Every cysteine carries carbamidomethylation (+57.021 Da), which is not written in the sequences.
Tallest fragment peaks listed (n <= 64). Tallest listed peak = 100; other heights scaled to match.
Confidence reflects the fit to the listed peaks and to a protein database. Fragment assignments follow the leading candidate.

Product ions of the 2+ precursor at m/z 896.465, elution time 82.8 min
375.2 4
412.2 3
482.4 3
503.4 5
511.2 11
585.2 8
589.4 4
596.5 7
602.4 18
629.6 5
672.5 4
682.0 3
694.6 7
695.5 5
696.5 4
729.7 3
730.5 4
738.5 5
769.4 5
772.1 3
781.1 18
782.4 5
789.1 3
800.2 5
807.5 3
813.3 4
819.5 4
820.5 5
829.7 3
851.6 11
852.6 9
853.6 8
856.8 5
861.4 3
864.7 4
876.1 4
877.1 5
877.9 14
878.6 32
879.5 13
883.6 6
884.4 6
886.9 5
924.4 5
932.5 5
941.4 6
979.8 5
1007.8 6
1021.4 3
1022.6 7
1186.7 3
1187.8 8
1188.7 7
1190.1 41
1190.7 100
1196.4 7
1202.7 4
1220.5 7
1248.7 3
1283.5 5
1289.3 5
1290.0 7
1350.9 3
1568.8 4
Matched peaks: [(1190.7, "y12"), (602.4, "b5"), (851.6, "y9"), (585.2, "b5-NH3"), (941.4, "b8"), (503.4, "b4"), (1568.8, "b15")]
Peptide matches:
1. DLNCVPEIADTLGAVAK(+6) | tentative

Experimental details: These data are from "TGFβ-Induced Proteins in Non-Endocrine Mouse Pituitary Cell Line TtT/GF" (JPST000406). The sample is from Mus musculus. Sample details: strain: TtT/GF; material: cultured cells; silac mix: vehicle (light) and TGFβ (heavy); fraction: fraction 1. Digestion: trypsin. The instrument in this experiment was LTQ Orbitrap. Fragments were measured at unit resolution, so match them within 0.5 m/z.